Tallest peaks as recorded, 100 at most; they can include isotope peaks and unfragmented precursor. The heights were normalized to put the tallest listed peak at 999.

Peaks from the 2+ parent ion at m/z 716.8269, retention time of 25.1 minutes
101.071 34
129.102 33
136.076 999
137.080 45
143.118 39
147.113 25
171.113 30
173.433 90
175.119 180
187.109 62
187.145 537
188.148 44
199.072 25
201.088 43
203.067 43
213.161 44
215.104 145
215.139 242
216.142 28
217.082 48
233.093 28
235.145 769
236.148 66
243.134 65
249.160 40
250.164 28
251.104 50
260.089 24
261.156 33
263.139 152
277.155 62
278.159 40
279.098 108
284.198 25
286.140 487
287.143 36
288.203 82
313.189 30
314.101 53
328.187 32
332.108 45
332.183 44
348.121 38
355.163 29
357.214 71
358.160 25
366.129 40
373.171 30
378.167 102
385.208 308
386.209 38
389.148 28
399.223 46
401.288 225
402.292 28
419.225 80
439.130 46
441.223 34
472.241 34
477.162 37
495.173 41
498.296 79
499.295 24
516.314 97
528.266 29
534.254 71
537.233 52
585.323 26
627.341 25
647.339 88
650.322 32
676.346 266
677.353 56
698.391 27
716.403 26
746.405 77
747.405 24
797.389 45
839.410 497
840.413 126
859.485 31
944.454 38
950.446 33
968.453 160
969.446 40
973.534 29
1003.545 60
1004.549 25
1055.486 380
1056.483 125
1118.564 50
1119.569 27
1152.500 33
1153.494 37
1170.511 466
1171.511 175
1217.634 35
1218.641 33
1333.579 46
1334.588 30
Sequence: VYDSEYC(cam)DILR
ID confidence: very high, 99%
Could also be: none close
Modifications: carbamidomethylation on C7
Chemical formula: C62H93N15O22S
Theoretical neutral mass: 1431.6340 Da
Bond coverage: 10 of 10
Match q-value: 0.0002
Precursor neutral mass: 1431.639 Da
Peak labels: 136.076 [Y immonium], 137.080 [Y immonium+i], 175.119 [y1], 199.072 [SE-H2O internal], 203.067 [DS internal], 217.082 [SE internal], 235.145 [a2], 236.148 [a2+i], 251.104 [YD-CO internal], 263.139 [b2], 279.098 [YD internal], 288.203 [y2], 314.101 [DSE-H2O internal], 332.108 [DSE internal], 348.121 [YDS-H2O internal], 366.129 [YDS internal], 378.167 [b3], 389.148 [C(cam)DI internal], 401.288 [y3], 402.292 [y3+i], 439.130 [YC(cam)D internal], 495.173 [YDSE internal], 516.314 [y4], 676.346 [y5], 677.353 [y5+i], 839.410 [y6], 840.413 [y6+i], 950.446 [y7-H2O], 968.453 [y7], 1055.486 [y8], 1056.483 [y8+i], 1152.500 [y9-H2O], 1153.494 [y9-NH3], 1170.511 [y9], 1171.511 [y9+i], 1333.579 [y10], 1334.588 [y10+i]
Likely interfering peptide: TIVDGSLVIDSANK, charge 2, m/z 716.39; its peaks: 147.113 [y1], 215.139 [b2], 261.156 [y2], 419.225 [y4], 534.254 [y5], 647.339 [y6], 746.405 [y7], 859.485 [y8], 1003.545 [y10], 1118.564 [y11], 1217.634 [y12]

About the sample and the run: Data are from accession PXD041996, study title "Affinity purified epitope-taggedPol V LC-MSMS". The sample derives from Arabidopsis thaliana. RNA polymerase V was affinity purified from an Arabidopsis thaliana T87 cell line stably expressing FLAG-tagged NRPE1 and analysed by LC-MS/MS to confirm its subunit composition, supporting a cryo-EM structure of the Pol V elongation complex bound to KTF1. A single run was acquired. Digest: trypsin. Fragmentation was carried out by HCD, with Q Exactive as the instrument.